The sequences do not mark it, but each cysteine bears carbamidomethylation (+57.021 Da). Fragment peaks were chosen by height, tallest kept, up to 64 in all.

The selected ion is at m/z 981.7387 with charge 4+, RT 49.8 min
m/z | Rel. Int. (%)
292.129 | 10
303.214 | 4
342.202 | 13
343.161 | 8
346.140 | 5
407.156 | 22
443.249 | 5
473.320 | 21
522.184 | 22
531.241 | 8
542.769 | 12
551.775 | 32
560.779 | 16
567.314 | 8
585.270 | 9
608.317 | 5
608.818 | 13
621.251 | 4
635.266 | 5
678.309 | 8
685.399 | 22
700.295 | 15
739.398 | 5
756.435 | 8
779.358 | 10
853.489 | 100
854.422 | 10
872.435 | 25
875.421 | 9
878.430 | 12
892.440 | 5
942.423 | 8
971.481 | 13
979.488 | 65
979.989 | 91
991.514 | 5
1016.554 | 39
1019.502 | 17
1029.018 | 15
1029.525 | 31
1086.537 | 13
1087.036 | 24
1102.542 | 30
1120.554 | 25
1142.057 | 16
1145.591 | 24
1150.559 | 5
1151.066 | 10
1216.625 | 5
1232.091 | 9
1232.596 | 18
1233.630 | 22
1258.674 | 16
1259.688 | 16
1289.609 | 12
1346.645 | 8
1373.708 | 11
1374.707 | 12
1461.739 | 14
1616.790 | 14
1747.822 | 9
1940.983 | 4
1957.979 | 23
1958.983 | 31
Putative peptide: EIVKDTADFTLLDYQDVPLMNEDIEYPAPDAVKR
Assignment confidence: 0.99
Modifications: none
Monoisotopic mass: 3922.9187 Da
Mass error: +1.8 ppm
Intensity explained: 90%
Source protein: NADPH-dependent FMN reductase (Cthe_1473, A3DFH3)
Measured neutral mass: 3922.926 Da
Stretches of unproven order: E1-V3, K4-D8, P18-L19, N21-E22, P29-D30, A31-V32, K33-R34
Peak labels:
mz,ion
303.214,y2
473.320,y4
685.399,y6
756.435,y7
853.489,y8
1016.554,y9
1145.591,y10
1258.674,y11
1373.708,y12
1616.790,y14
1747.822,y15
1957.979,y17
979.488,y17²⁺
1029.018,y18²⁺
1086.537,y19²⁺
1150.559,y20²⁺
1232.091,y21²⁺
1289.609,y22²⁺
342.202,b3
872.435,b8
1019.502,b9
1120.554,b10
560.779,b10²⁺
1233.630,b11
1461.739,b13
1142.057,y20-NH3²⁺
567.314,b5-H2O
739.398,b7-H2O
854.422,b8-H2O
1102.542,b10-H2O
551.775,b10-H2O²⁺
1216.625,b11-NH3
608.317,b11-H2O²⁺
608.818,b11-NH3²⁺
991.514,a9
292.129,int. YQ
343.161,int. QDV
407.156,int. DYQ
443.249,int. TLLD
522.184,int. DYQD
585.270,int. PLMNE
700.295,int. PLMNED
979.989,y17²⁺+i
1029.525,y18²⁺+i
1087.036,y19²⁺+i
1151.066,y20²⁺+i
1232.596,y21²⁺+i
1259.688,y11+i
1374.707,y12+i
1958.983,y17+i

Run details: Conditions of this sample: organism: SEM1b microbial consortium (Ruminiclostridium thermocellum, Coprothermobacter proteolyticus, Methanothermobacter thermautotrophicus and others); material: cells from culture; medium: spruce cellulose medium; time: 13 h. Peptides were produced with trypsin as the protease. These are HCD spectra acquired on Q Exactive.